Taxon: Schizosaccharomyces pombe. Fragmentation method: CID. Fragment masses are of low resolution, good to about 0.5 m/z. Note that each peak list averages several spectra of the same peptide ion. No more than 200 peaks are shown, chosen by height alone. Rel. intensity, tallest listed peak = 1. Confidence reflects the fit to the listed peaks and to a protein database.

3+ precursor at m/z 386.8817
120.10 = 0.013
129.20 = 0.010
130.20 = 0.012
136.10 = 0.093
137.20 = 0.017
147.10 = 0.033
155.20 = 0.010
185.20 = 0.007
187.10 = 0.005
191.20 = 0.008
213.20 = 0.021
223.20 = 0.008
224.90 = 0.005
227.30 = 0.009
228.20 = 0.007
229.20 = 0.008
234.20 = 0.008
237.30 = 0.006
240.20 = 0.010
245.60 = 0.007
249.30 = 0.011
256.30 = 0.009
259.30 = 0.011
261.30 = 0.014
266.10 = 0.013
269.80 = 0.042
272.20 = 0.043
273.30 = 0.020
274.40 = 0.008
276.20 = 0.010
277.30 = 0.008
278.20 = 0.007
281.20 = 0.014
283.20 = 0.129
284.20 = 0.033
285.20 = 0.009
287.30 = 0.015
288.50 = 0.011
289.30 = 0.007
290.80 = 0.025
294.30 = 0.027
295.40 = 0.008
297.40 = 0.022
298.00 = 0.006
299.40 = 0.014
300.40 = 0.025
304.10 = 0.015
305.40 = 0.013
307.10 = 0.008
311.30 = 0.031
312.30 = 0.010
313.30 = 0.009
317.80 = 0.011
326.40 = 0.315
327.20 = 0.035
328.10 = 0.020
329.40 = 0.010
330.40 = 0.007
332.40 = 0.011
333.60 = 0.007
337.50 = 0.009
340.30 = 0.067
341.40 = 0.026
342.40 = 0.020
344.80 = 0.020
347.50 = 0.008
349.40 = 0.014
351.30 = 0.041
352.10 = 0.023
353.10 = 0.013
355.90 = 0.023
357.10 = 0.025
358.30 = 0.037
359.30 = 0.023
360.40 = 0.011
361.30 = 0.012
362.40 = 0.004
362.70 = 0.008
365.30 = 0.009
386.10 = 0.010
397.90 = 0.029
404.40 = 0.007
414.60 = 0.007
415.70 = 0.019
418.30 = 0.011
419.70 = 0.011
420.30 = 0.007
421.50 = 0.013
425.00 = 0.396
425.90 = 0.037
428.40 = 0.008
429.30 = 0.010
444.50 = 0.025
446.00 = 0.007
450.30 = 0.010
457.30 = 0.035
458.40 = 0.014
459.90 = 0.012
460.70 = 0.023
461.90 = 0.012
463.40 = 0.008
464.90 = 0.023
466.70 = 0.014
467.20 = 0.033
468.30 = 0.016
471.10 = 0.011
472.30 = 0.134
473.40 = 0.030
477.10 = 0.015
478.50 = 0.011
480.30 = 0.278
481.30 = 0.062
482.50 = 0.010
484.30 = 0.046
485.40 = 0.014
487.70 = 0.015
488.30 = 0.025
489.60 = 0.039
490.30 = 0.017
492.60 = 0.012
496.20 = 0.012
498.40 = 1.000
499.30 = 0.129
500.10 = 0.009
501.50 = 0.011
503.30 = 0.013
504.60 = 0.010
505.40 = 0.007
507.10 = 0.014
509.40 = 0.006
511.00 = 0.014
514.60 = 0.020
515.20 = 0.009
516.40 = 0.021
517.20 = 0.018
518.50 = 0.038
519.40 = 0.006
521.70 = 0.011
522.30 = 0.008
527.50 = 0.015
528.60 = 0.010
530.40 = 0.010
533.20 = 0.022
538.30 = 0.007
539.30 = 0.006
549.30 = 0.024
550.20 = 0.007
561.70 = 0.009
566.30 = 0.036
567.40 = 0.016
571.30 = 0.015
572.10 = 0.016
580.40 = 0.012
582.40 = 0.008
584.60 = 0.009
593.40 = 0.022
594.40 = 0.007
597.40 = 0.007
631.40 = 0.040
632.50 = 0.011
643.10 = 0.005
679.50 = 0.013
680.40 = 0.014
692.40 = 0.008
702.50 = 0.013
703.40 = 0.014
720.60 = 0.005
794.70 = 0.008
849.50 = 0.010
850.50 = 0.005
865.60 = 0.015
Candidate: YFRVLDAFK (near certain)
Modified residues: none
Explained intensity: 45%
Bond coverage: 8 of 8
Source protein: DNA polymerase epsilon subunit B (dpb2, O94263)
Residues: 138-146
Residues the ladder does not order: none
Fragment ions: imm Y 136.10 | y1+ 147.10 | a2+ 283.20 | y2+ 294.30 | y5++ 297.40 | b2+ 311.30 | b5++ 340.30 | b6++ 397.90 | y7++ 425.00 | b3+ 467.20 | y4+ 480.30 | y4+ iso1 481.30 | y8++ 498.40 | b4+ 566.30 | b4+ iso1 567.40 | y5+ 593.40 | y5+ iso1 594.40